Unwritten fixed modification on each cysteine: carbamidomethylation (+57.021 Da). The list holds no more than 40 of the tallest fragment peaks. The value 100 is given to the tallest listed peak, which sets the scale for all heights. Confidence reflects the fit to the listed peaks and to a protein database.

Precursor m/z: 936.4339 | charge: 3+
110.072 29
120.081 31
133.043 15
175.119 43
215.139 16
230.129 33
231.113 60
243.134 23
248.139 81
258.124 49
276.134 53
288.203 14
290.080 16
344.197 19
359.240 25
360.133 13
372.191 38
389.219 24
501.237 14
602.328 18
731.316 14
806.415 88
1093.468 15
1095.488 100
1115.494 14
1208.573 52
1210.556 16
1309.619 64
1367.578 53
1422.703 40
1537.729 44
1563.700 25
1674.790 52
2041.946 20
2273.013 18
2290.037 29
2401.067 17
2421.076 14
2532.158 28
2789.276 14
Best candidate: QFIECAQQQHDLTLCEGFNEALR (0.99)
Mods: only the fixed ones; Elemental formula: C119H183N35O40S2; Calculated mass: 2806.2803 Da; Error: -0.2 ppm; Share of listed intensity explained: 85%; Bonds covered: 14 of 22; From protein: Coiled-coil-helix-coiled-coil-helix domain-containing protein 10, mitochondrial-like isoform X1 (LOC118269093, A0A2H1WJ78); Location: 117-139
Matched peaks:
110.072 29 immonium H
120.081 31 immonium F
133.043 15 immonium C(cam)
175.119 43 y1
215.139 16 int. LT
230.129 33 none
231.113 60 none
243.134 23 int. IE
248.139 81 a2
258.124 49 b2-H2O
276.134 53 b2
288.203 14 y2
290.080 16 int. EC
344.197 19 none
359.240 25 y3
360.133 13 int. CAQ
372.191 38 b3-NH3
389.219 24 b3
501.237 14 b4-NH3
602.328 18 y5
731.316 14 b6-H2O
806.415 88 y7
1093.468 15 none
1095.488 100 y9
1115.494 14 b9-H2O
1208.573 52 y10
1210.556 16 none
1309.619 64 y11
1367.578 53 b11-H2O
1422.703 40 y12
1537.729 44 y13
1563.700 25 none
1674.790 52 y14
2041.946 20 y17-NH3
2273.013 18 y19-NH3
2290.037 29 y19
2401.067 17 y20-H2O
2421.076 14 none
2532.158 28 y21
2789.276 14 none

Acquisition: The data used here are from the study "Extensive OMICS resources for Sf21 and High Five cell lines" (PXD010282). Organisms in this study: Spodoptera frugiperda and Trichoplusia ni. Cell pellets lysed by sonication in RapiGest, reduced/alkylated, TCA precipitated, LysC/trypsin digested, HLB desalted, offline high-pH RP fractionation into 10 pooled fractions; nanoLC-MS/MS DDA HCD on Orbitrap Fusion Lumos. The sample: strain: Sf21; material: cells; extract: tryptic peptides, high pH reversed-phase prefractionated; method: MaxQuant Andromeda peak list, HCD FTMS. Enzymatic digestion was performed using trypsin. Note that fragments of known charge are reported as if singly charged.